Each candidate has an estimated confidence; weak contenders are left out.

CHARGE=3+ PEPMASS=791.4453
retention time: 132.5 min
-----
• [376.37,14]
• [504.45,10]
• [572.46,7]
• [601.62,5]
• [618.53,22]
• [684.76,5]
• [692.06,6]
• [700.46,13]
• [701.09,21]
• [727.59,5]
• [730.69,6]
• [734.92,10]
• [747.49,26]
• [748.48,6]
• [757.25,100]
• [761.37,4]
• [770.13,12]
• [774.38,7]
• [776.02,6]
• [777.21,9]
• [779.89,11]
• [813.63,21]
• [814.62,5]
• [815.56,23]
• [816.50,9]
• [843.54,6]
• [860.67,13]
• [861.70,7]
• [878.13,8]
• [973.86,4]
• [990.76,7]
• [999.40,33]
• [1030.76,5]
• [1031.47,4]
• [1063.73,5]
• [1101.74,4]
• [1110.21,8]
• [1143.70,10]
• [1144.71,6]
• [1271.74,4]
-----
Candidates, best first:
1) [TMT6plex]-EQQTVSQLQQLLENQK[TMT6plex], 0.99
Error: +1.2 ppm
From protein: Uveal autoantigen with coiled-coil domains and ankyrin repeats (Uaca, Q8CGB3)
Protein positions: 1147-1162
Precursor neutral mass: 2371.314 Da
Fragment assignments: 376.37 y1, 504.45 y2, 572.46 b8^2, 618.53 y3, 700.46 b10^2, 747.49 y4, 748.48 y4+i, 757.25 b11^2, 779.89 y11^2, 813.63 b12^2, 815.56 b5, 816.50 b5+i, 843.54 y5-NH3, 860.67 y5, 861.70 y5+i, 878.13 b13^2, 999.40 b15^2, 1030.76 b7, 1101.74 y7, 1143.70 b8, 1144.71 b8+i, 1271.74 b9

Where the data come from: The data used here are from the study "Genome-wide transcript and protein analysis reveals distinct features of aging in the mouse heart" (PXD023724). In terms of species, the sample is from Mus musculus. Conditions of this sample: strain: Diversity Outbred; material: heart; mixed in run: 10 mice of ages 6, 12 and 18 months, both sexes. Digestion of the proteins employed trypsin. The instrument was Orbitrap Fusion, and the fragmentation method was CID. Fragment m/z values are accurate only to about 0.5.